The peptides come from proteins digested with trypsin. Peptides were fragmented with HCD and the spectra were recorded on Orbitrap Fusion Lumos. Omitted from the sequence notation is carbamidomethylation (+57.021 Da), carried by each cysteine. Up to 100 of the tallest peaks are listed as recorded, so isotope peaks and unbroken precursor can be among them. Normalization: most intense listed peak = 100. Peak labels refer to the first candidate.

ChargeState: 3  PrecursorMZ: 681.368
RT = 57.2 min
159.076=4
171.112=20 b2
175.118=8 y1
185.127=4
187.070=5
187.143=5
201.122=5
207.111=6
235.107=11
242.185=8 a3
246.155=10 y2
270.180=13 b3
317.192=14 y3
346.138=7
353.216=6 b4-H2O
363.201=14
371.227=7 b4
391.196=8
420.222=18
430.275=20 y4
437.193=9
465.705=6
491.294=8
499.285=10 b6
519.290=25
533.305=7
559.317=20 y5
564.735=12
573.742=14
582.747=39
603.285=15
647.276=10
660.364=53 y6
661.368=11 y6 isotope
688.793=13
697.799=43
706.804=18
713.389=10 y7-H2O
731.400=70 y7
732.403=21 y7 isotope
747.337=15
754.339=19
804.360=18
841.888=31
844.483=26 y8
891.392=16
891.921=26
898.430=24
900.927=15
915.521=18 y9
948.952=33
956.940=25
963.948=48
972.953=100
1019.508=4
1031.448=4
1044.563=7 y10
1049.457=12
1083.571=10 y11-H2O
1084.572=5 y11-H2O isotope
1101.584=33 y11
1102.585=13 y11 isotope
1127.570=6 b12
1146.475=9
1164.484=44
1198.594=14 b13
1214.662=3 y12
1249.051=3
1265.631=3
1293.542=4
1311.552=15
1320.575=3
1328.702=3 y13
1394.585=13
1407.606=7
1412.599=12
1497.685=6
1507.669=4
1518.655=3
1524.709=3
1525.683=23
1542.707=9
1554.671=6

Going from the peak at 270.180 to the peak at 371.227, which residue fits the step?
The residue mass of threonine (T) is 101.048, which matches the gap of 101.047.

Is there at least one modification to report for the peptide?
No reportable modification.

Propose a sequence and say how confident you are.
AVVTGASQNIGEALATELAAR (0.99)

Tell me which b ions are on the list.
b2, b3, b4, b6, b12 and b13.

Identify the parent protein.
NADP-dependent 3-hydroxy acid dehydrogenase YdfG (MSMEI_4605, I7GCS8), residues 12 to 32.

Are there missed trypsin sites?
No missed cleavages.

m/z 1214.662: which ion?
You are looking at y12 at m/z 1214.662, which corresponds to the last 12 residues (IGEALATELAAR), charge 1+.